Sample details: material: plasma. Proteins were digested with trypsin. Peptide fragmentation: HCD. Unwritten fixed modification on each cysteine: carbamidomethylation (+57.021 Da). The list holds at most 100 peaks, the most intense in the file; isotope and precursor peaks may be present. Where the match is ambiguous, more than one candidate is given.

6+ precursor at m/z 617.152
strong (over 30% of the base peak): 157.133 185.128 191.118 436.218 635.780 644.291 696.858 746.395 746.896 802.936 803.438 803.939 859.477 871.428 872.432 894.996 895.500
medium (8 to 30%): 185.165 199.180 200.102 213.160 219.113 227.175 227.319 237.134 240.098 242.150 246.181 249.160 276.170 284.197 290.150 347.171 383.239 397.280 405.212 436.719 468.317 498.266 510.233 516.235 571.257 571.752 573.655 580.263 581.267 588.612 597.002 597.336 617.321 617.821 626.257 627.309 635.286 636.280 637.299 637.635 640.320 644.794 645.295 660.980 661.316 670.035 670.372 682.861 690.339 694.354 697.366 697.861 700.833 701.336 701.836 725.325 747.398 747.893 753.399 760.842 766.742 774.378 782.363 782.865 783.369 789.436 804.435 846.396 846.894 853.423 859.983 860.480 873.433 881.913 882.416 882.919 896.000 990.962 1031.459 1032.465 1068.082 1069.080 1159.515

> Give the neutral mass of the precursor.
3696.868 Da [(m/z − 1.00728) × 6].

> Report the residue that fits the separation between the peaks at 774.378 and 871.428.
Spacing 97.050 -> proline (P), residue mass 97.053.

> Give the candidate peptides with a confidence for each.
FKDLGEENFKALVLIAFAQYLQQCPFEDHVK
Assignment confidence: 99%

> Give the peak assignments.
{"246.181": "y2", "383.239": "y3", "498.266": "y4", "627.309": "y5", "774.378": "y6", "871.428": "y7", "436.218": "y7++", "1031.459": "y8", "516.235": "y8++", "1159.515": "y9", "580.263": "y9++", "644.291": "y10++", "700.833": "y11++", "782.363": "y12++", "846.396": "y13++", "881.913": "y14++", "637.299": "y15+++", "990.962": "y16++", "660.980": "y16+++", "276.170": "b2", "690.339": "b6", "640.320": "b11++", "696.858": "b12++", "746.395": "b13++", "802.936": "b14++", "859.477": "b15++", "894.996": "b16++", "597.002": "b16+++", "1068.082": "b19++", "766.742": "b20+++", "853.423": "y7-H2O", "571.257": "y9-H2O++", "635.286": "y10-H2O++", "635.780": "y10-NH3++", "157.133": "int(AL-CO)", "185.128": "int(AL)", "185.165": "int(LV-CO)", "191.118": "int(AF-CO)", "199.180": "int(LI-CO)", "200.102": "int(AQ)", "213.160": "int(LV)", "219.113": "int(AF)", "227.175": "int(LI)", "237.134": "int(HV)", "242.150": "int(LQ)", "284.197": "int(ALV)", "290.150": "int(AFA)", "347.171": "int(FAQ)", "397.280": "int(ALVL)", "405.212": "int(QYL)", "510.233": "int(FAQY)", "626.257": "int(PFEDH)", "725.325": "int(PFEDHV)", "436.719": "y7++ isotope", "597.336": "b16+++ isotope", "636.280": "y10-NH3++ isotope", "637.635": "y15+++ isotope", "644.794": "y10++ isotope", "645.295": "y10++ 2nd isotope", "661.316": "y16+++ isotope", "697.366": "b12++ isotope", "697.861": "b12++ 2nd isotope", "701.336": "y11++ isotope", "701.836": "y11++ 2nd isotope", "746.896": "b13++ isotope", "747.398": "b13++ 2nd isotope", "747.893": "b13++ 3rd isotope", "782.865": "y12++ isotope", "783.369": "y12++ 2nd isotope", "803.438": "b14++ isotope", "803.939": "b14++ 2nd isotope", "804.435": "b14++ 3rd isotope", "846.894": "y13++ isotope", "859.983": "b15++ isotope", "860.480": "b15++ 2nd isotope", "872.432": "y7 isotope", "873.433": "y7 2nd isotope", "882.416": "y14++ isotope", "882.919": "y14++ 2nd isotope", "895.500": "b16++ isotope", "896.000": "b16++ 2nd isotope", "1032.465": "y8 isotope"}

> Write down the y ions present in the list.
y2, y3, y4, y5, y6, y7, y8, y9, y10, y11, y12, y13, y14, y15 and y16.

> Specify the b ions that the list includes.
b2, b6, b11, b12, b13, b14, b15, b16, b19 and b20.